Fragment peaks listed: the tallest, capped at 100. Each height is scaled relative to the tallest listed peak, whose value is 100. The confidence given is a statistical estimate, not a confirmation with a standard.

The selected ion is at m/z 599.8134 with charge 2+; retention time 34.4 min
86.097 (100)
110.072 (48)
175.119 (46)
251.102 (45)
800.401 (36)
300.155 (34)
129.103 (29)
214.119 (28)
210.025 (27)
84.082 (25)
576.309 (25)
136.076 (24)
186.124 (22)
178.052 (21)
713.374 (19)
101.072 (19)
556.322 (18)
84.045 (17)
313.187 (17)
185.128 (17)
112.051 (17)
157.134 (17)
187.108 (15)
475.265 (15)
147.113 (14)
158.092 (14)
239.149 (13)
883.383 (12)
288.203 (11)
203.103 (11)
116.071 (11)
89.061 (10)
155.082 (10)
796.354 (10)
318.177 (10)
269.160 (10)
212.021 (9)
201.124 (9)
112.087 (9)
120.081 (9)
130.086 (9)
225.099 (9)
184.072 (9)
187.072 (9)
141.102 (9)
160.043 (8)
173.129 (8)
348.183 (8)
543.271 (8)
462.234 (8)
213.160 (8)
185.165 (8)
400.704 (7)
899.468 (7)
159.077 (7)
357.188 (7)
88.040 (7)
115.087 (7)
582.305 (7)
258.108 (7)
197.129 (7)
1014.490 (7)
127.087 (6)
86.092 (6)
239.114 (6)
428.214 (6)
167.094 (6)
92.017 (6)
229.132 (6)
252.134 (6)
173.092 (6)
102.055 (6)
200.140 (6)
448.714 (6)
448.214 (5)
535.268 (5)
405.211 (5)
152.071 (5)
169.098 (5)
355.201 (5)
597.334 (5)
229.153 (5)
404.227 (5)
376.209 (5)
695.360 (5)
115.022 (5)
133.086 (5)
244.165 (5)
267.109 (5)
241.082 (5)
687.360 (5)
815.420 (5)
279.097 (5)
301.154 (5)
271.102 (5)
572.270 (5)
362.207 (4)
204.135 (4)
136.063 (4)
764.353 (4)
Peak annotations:
175.119 y1
404.227 y4
475.265 y5
576.309 y6
713.374 y7
357.188 y7++
800.401 y8
400.704 y8++
899.468 y9
1014.490 y10
543.271 y11++
185.128 b2
300.155 b3
158.092 y1-NH3
229.132 y2-NH3
695.360 y7-H2O
348.183 y7-H2O++
157.134 a2
86.097 imm L/I
88.040 imm D
110.072 imm H
112.087 imm R-NH3
Suggested sequence: LADVSHTAGTAR (secure, 99%)
Mods: none | Elemental formula: C49H83N17O18 | Cleavages seen: 9 of 11 | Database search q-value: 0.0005 | Protein match: Polyketide synthase (pks, Q3L885) | Protein positions: 488-499 | Species: Mycolicibacterium smegmatis | Order taken from the database: G9-A11
Another precursor seems to contribute: GGSISGGGYGSGGGK, 2+, precursor 599.28. Ions: y1 147.113, y2 204.135, y4 318.177, y5 405.211, y6 462.234, y10 796.354

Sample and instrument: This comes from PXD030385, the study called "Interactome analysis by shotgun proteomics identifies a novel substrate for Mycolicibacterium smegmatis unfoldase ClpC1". Biological source: Mycolicibacterium smegmatis MC2 155. Proteins were subjected to digestion with trypsin. Recorded on Q Exactive.